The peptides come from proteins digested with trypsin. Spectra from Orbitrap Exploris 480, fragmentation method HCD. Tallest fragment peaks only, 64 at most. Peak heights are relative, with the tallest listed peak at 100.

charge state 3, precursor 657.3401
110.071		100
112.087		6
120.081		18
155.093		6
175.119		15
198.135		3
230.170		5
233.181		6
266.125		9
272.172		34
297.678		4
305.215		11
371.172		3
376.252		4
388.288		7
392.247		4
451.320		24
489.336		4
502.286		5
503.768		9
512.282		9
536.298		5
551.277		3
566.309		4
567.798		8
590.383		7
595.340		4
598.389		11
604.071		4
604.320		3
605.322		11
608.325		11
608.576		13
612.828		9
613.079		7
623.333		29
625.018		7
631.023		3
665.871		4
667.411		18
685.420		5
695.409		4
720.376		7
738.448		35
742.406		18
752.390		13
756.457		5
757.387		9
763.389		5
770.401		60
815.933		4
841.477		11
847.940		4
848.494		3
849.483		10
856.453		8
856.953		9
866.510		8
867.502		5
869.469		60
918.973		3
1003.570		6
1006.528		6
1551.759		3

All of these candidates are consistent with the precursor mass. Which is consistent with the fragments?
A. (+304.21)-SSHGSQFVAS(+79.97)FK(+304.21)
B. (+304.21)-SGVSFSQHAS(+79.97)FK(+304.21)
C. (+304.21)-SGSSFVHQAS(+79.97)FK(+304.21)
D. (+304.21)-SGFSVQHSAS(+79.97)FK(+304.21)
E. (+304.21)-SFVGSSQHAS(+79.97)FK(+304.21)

C, namely (+304.21)-SGSSFVHQAS(+79.97)FK(+304.21). Matched b and y ions: 4 for A, 6 for B, 11 for C, 4 for D and 7 for E.

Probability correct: 99%
Explained peaks: 451.320 is y1; 598.389 is y2; 551.277 is y6²⁺; 392.247 is b1; 536.298 is b3; 623.333 is b4; 770.401 is b5; 869.469 is b6; 1006.528 is b7; 503.768 is b7²⁺; 567.798 is b8²⁺; 667.411 is y3-H3PO4; 738.448 is y4-H3PO4; 866.510 is y5-H3PO4; 1003.570 is y6-H3PO4; 502.286 is y6-H3PO4²⁺; 605.322 is b4-H2O; 752.390 is b5-H2O; 595.340 is a4; 742.406 is a5; 841.477 is a6; 266.125 is int HQ; 110.071 is imm. H; 120.081 is imm. F; 305.215 is whole tag